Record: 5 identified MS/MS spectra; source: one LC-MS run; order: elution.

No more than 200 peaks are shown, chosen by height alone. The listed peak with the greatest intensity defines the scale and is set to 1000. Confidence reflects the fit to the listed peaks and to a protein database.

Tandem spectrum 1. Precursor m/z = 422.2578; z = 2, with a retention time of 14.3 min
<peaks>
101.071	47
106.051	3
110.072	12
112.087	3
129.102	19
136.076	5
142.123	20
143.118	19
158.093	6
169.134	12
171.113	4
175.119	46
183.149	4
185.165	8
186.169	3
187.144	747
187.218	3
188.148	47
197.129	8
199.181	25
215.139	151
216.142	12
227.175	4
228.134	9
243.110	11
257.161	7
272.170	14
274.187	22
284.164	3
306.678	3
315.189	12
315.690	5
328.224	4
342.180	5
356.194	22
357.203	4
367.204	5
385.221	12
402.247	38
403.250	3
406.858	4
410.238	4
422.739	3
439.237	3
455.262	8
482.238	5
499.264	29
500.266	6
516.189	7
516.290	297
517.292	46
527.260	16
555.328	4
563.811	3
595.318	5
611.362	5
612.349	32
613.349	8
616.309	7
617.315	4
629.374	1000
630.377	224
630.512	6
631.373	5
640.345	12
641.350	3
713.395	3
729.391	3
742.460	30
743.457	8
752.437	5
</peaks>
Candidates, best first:
  TIINQVR (confidence 99%)
Molecular formula: C36H66N12O11
Monoisotopic mass: 842.4974 Da
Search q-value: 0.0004
Species: Methanococcus maripaludis
Annotated peaks: y5 = 629.37, a2 = 187.14, y4 = 516.29, y5 13C = 630.38, b2 = 215.14, imm(Q) = 101.07, a2 13C = 188.15, y4 13C = 517.29, y1 = 175.12, y3 = 402.25, y5-NH3 = 612.35, y6 = 742.46, y4-NH3 = 499.26, internal-II-CO = 199.18, internal-INQ = 356.19, y2 = 274.19, b2 13C = 216.14, y5++ = 315.19, y3-NH3 = 385.22, internal-NQ = 243.11, internal-IN = 228.13, internal-INQV = 455.26, b2-H2O = 197.13, y5-NH3 13C = 613.35, y6 13C = 743.46, y2-NH3 = 257.16, y1-NH3 = 158.09, y4-NH3 13C = 500.27, y5++ 13C = 315.69, internal-NQV = 342.18, internal-II = 227.18, b3 = 328.22, y3 13C = 403.25, imm(R-NH3) = 112.09, y5-NH3++ = 306.68

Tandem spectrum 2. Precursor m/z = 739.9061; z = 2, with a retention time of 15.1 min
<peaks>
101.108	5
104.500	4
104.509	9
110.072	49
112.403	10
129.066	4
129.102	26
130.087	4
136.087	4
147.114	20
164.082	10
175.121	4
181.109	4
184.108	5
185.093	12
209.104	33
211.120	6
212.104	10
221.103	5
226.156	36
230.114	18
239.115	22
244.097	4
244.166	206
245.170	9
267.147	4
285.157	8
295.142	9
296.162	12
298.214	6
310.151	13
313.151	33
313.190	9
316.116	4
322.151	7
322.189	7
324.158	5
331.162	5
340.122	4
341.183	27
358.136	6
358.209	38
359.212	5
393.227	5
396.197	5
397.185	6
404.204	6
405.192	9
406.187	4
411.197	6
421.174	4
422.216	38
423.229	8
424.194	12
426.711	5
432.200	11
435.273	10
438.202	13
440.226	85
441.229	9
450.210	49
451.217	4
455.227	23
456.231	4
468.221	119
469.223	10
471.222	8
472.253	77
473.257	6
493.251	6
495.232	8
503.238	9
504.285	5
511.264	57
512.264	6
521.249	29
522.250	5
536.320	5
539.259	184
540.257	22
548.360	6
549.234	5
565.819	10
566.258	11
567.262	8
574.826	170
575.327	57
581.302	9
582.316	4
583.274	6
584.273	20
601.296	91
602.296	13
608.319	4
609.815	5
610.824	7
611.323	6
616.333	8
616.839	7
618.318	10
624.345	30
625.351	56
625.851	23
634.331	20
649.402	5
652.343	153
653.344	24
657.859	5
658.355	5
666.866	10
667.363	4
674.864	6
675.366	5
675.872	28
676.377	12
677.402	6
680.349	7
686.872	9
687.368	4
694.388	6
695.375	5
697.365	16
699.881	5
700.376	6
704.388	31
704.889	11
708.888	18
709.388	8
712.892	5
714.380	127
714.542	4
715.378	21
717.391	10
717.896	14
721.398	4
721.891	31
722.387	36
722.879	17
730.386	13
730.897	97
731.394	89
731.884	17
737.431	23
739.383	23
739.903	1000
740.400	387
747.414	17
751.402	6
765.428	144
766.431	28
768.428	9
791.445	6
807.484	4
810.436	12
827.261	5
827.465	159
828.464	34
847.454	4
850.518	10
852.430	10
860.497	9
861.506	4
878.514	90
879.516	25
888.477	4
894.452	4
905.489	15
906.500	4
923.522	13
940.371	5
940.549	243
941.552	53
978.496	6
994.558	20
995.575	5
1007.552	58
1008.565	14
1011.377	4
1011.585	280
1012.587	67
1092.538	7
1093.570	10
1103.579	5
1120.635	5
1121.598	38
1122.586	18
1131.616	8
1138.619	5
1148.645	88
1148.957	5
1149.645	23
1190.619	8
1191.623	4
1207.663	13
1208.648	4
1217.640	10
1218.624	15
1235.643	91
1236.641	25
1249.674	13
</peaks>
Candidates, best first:
  AGTTHALLIENNPK (confidence 99%)
Molecular formula: C64H107N19O21
Monoisotopic mass: 1477.7889 Da
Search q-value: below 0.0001
Species: Methanococcus maripaludis
Annotated peaks: precursor++ = 739.90, precursor++ 13C = 740.40, y9 = 1011.59, y8 = 940.55, y2 = 244.17, b6 = 539.26, y10++ = 574.83, y7 = 827.47, b7 = 652.34, b8 = 765.43, y6 = 714.38, b5 = 468.22, precursor-H2O++ = 730.90, b12 = 1235.64, y5 = 601.30, b9 = 878.51, precursor-H2O++ 13C = 731.39, y10 = 1148.65, a5 = 440.23, y4 = 472.25, y9 13C = 1012.59, b10 = 1007.55, y10++ 13C = 575.33, a6 = 511.26, y11++ = 625.35, y8 13C = 941.55, imm(H) = 110.07, b5-H2O = 450.21, y3 = 358.21, b11 = 1121.60, y2-H2O = 226.16, y7 13C = 828.46, b4-H2O = 313.15, internal-HA = 209.10, y13++ = 704.39, a7 = 624.35, b6-H2O = 521.25, y12++ = 675.87, b8 13C = 766.43, y3-NH3 = 341.18, y1-H2O = 129.10, b12 13C = 1236.64, b9 13C = 879.52, b7 13C = 653.34, a8 = 737.43, y10 13C = 1149.65, y11++ 13C = 625.85, y4-NH3 = 455.23, b6 13C = 540.26, internal-TH = 239.12, y6 13C = 715.38, b7-H2O = 634.33, y5-NH3 = 584.27, y9-NH3 = 994.56, y1 = 147.11, b3 = 230.11, b8-H2O = 747.41, b12-NH3 = 1218.62, y8-NH3 = 923.52, y5 13C = 602.30, internal-THA = 310.15, y7-NH3 = 810.44, y12++ 13C = 676.38, y13++ 13C = 704.89, b12++ = 618.32, b3-H2O = 212.10, y12-H2O++ = 666.87, y10-H2O++ = 565.82, internal-HALL = 435.27, b12-H2O = 1217.64, a9 = 850.52, b5 13C = 469.22, y2 13C = 245.17, a5 13C = 441.23, b9-H2O = 860.50, internal-IENN = 471.22, y10-NH3 = 1131.62, internal-HAL = 322.19, internal-ENN = 358.14, a6 13C = 512.26, internal-GTTH = 397.19, y4 13C = 473.26, internal-TH-CO = 211.12, internal-ALL = 298.21, internal-TTHA = 411.20, y13-H2O++ = 695.38, y3 13C = 359.21, internal-TH-H2O = 221.10, b6-H2O 13C = 522.25, b11-H2O = 1103.58, b4 = 331.16, b10++ = 504.29, imm(K) = 101.11, b12-NH3++ = 609.82, y12-H2O++ 13C = 667.36, b2 = 129.07, internal-HA-CO = 181.11, y1-NH3 = 130.09, y4-NH3 13C = 456.23, b5-H2O 13C = 451.22, b9-H2O 13C = 861.51

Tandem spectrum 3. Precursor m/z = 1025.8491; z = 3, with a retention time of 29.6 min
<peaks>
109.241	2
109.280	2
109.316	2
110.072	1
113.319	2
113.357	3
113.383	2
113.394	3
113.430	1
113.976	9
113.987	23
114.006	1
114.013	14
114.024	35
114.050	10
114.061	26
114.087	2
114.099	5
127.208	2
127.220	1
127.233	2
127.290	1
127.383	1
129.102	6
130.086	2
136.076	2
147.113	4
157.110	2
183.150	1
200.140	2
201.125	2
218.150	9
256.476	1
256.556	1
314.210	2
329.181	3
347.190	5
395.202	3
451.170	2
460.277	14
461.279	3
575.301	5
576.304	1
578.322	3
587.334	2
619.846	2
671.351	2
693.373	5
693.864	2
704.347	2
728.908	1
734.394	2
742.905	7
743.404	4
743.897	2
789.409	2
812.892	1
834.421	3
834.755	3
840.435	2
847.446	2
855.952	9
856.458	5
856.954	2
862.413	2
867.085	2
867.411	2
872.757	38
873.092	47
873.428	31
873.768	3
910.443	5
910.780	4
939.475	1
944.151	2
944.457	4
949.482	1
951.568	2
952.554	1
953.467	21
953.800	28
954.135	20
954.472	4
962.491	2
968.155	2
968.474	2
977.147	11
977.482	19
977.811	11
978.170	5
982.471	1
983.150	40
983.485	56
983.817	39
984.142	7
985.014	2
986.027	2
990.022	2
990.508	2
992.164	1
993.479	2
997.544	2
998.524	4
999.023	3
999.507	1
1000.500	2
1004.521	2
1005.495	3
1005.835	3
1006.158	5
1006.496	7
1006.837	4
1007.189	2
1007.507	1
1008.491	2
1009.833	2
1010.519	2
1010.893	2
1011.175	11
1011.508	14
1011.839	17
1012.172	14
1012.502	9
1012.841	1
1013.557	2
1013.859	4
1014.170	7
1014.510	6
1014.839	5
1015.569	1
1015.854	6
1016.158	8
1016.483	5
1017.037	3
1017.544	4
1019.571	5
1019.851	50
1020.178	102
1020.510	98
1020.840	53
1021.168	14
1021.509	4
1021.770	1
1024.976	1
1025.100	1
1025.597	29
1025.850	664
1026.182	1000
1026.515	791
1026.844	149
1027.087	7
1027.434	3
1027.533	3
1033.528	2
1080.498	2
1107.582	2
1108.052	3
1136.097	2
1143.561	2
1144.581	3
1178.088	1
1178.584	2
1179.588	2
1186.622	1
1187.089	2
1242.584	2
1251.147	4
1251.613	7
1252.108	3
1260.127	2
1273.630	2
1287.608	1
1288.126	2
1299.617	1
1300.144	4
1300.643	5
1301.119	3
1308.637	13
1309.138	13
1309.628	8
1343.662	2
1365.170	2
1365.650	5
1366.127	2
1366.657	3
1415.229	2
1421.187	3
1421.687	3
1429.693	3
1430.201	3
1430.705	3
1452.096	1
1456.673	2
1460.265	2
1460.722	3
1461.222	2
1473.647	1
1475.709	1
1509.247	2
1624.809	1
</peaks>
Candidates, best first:
  RGSSGSTRPLRTEVPEWVSMSAEDIEAK (confidence 90%)
Molecular formula: C129H211N39O46S
Monoisotopic mass: 3074.5091 Da
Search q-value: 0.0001
Species: Methanococcus maripaludis
Annotated peaks: precursor+++ 13C = 1026.18, precursor+++ 13C2 = 1026.52, precursor+++ = 1025.85, precursor+++ 13C3 = 1026.84, precursor-H2O+++ 13C = 1020.18, precursor-H2O+++ 13C2 = 1020.51, precursor-H2O+++ 13C3 = 1020.84, precursor-H2O+++ = 1019.85, y4 = 460.28, b24++ = 1308.64, b24++ 13C = 1309.14, b16++ = 855.95, y2 = 218.15, b14++ = 742.91, y1-H2O = 129.10, b13++ = 693.37, y5 = 575.30, y16++ = 910.44, b16++ 13C = 856.46, y3 = 347.19, y12 = 1365.65, y1 = 147.11, b14++ 13C = 743.40, b18++ = 998.52, b26++ = 1429.69, b18++ 13C = 999.02, b11++ = 578.32, b26++ 13C2 = 1430.71, y4 13C = 461.28, b26++ 13C = 1430.20, b26-NH3++ 13C = 1421.69, y12 13C = 1366.66, y3-H2O = 329.18, b8++ = 395.20, b26-NH3++ = 1421.19, y10 = 1080.50, b23-NH3++ = 1242.58, y8 = 862.41, b27-NH3++ = 1456.67, b18-NH3++ = 990.02, b14-NH3++ = 734.39, y1-NH3 = 130.09, b16-NH3++ = 847.45, y2-NH3 = 201.13, b25++ = 1365.17, b19-NH3++ = 1033.53, b16++ 13C2 = 856.95, y2-H2O = 200.14, b8 = 789.41, b20++ = 1107.58, y6 = 704.35, b12-H2O++ = 619.85, b22-NH3++ 13C = 1178.58, y5 13C = 576.30, b22-NH3++ = 1178.09, b24-H2O++ = 1299.62

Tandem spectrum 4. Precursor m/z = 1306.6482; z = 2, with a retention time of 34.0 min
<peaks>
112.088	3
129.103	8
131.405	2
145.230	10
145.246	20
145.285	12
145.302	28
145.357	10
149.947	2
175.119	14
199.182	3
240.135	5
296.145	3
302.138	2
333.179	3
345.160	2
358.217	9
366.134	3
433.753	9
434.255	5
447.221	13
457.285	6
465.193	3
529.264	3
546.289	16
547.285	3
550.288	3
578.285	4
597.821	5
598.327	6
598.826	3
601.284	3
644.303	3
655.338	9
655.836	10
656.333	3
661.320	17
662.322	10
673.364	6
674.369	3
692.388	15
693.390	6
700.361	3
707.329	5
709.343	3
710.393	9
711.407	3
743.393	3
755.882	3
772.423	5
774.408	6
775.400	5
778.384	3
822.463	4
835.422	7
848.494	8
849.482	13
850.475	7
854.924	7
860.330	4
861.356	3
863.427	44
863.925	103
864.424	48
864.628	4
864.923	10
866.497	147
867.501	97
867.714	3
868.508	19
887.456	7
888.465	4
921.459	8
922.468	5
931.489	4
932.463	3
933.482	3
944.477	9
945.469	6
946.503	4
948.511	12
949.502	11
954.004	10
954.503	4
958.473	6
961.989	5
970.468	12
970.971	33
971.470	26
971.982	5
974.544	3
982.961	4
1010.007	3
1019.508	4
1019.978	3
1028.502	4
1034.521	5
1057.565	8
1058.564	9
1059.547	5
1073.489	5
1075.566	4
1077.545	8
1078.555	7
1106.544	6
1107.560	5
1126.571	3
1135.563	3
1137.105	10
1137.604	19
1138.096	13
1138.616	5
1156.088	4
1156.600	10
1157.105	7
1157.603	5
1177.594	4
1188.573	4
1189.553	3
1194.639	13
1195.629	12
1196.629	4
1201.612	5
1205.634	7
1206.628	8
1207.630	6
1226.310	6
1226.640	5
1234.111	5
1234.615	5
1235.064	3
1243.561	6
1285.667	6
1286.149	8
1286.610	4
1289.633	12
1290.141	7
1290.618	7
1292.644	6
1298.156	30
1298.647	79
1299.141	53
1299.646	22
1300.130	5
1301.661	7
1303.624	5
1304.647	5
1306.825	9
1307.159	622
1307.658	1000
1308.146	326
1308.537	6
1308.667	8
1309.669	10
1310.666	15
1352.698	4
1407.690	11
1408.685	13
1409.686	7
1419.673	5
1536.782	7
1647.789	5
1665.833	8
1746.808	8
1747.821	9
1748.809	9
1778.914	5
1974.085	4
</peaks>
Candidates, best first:
  VSDYLEKIEKSDVNAFIDVNGEK (confidence 90%)
Molecular formula: C115H182N28O41
Monoisotopic mass: 2611.3017 Da
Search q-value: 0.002
Species: Methanococcus maripaludis
Annotated peaks: precursor-NH3++ 13C = 1298.65, precursor-NH3++ 13C2 = 1299.14, precursor-NH3++ = 1298.16, precursor-NH3++ 13C3 = 1299.65, y6 = 661.32, y5 = 546.29, b12 13C = 1408.69, y4 = 447.22, b8 = 948.51, b12 = 1407.69, y6 13C = 662.32, y17-H2O++ = 944.48, y1-H2O = 129.10, y8 = 921.46, b10 13C = 1206.63, b9 = 1077.55, b10 = 1205.63, b9 13C = 1078.56, b12 13C2 = 1409.69, b7 = 835.42, y7 = 774.41, b10 13C2 = 1207.63, y10 = 1106.54, b6 = 707.33, y15-NH3 = 1647.79, y8 13C = 922.47, y12-NH3 = 1303.62, b9-H2O = 1059.55, b8-NH3 = 931.49, y11-NH3 = 1188.57, y20++ = 1156.09, b5 = 578.29, y3 = 333.18, a5 = 550.29, b4 = 465.19, y5-NH3 = 529.26, b3 = 302.14
Likely also present: LIMVTDVDGIMDDVNDPSTLHRR (2+, m/z 1306.64): y1 = 175.12, b3 = 358.22, b4 = 457.29, b6 = 673.36, y7 = 866.50, b8 = 887.46, b10 = 1057.57, y10 = 1194.64, y11 = 1309.67, b16 = 1746.81

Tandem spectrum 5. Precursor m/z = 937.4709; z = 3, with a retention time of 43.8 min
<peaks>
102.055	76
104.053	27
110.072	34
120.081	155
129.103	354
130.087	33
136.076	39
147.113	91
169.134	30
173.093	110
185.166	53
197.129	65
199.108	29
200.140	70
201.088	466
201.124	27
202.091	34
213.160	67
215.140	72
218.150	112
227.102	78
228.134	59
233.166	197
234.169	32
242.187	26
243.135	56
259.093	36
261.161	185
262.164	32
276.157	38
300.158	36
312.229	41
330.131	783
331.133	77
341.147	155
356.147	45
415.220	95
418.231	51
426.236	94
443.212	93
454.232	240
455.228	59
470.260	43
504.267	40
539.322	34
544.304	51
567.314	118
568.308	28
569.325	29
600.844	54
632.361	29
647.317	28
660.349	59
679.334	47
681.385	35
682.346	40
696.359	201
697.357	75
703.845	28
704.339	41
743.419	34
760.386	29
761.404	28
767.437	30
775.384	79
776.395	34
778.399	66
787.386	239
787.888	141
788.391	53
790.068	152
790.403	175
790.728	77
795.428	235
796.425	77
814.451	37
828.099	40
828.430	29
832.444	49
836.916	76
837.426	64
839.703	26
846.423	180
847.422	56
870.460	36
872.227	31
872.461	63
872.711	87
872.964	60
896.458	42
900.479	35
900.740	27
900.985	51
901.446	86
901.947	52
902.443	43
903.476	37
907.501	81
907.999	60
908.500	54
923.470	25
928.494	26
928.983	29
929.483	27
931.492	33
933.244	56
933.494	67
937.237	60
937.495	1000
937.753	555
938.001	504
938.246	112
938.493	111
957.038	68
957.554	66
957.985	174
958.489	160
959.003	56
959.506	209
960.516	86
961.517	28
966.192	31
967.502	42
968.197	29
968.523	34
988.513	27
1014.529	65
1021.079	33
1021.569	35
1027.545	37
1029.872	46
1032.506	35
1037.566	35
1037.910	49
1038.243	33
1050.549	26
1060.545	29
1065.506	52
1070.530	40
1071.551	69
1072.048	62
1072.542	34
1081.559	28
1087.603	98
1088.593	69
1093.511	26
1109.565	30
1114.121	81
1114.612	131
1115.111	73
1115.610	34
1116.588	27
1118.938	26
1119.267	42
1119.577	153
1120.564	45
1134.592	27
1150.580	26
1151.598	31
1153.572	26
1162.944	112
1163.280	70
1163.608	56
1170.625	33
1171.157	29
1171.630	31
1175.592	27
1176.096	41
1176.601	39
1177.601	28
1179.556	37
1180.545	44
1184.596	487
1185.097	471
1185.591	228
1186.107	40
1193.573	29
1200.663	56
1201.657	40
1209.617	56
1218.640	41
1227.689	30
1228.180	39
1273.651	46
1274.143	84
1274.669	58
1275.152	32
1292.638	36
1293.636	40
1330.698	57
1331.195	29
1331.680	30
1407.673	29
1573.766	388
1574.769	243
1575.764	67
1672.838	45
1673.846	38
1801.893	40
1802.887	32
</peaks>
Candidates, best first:
  AEEIPENIIEVPEEVSEAAEKVEEK (confidence 99%)
Molecular formula: C121H196N28O48
Monoisotopic mass: 2809.3757 Da
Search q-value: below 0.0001
Species: Methanococcus maripaludis
Annotated peaks: b3 = 330.13, y21++ = 1184.60, y21++ 13C = 1185.10, b2 = 201.09, y14 = 1573.77, y1-H2O = 129.10, y14 13C = 1574.77, internal-IPEN = 454.23, y14++ = 787.39, y21++ 13C2 = 1185.59, internal-PENIIE = 696.36, y17++ = 957.99, y17++ 13C = 958.49, internal-PEN = 341.15, y14++ 13C = 787.89, internal-PENII = 567.31, a2 = 173.09, a4 = 415.22, b4 = 443.21, y1 = 147.11, y16++ = 901.45, b3 13C = 331.13, y15++ = 836.92, imm(E) = 102.06, internal-PENIIE 13C = 697.36, y19++ = 1071.55, y14 13C2 = 1575.76, y18++ = 1014.53, y19++ 13C = 1072.05, y14++ 13C2 = 788.39, y16++ 13C = 901.95, y7 = 832.44, b10-H2O = 1120.56, y15 = 1672.84, internal-PEE = 356.15, y16++ 13C2 = 902.44, internal-ENII = 470.26, y21-H2O++ 13C = 1176.10, y11 = 1218.64, y16 = 1801.89, y4 = 504.27, y21-H2O++ 13C2 = 1176.60, y2 = 276.16, y15 13C = 1673.85, y8 = 903.48, b2 13C = 202.09, y19++ 13C2 = 1072.54, y1-NH3 = 130.09, y16 13C = 1802.89, y5 = 632.36, y6 = 761.40, y21-H2O++ = 1175.59
Likely also present: FLMDESKDVNINIGEKVSVLNAEIKLADIEAEAK (4+, m/z 937.25): y2 = 218.15, b2 = 261.16, y4 = 418.23, y7 = 775.38, y8 = 846.42, y9 = 959.51, y10 = 1087.60

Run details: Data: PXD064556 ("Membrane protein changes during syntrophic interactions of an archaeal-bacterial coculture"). Species in the dataset: Nitratidesulfovibrio vulgaris str. Hildenborough and Methanococcus maripaludis S2. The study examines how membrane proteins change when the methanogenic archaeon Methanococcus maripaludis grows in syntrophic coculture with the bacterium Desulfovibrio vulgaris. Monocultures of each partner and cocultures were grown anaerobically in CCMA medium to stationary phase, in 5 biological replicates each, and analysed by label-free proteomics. Conditions of this sample: treatment: monoculture; material: whole cells; medium: CCMA medium, anaerobic, 37 °C; time: stationary phase. Peptides were generated by digestion with trypsin. Run on Orbitrap Exploris 480, fragmented with HCD.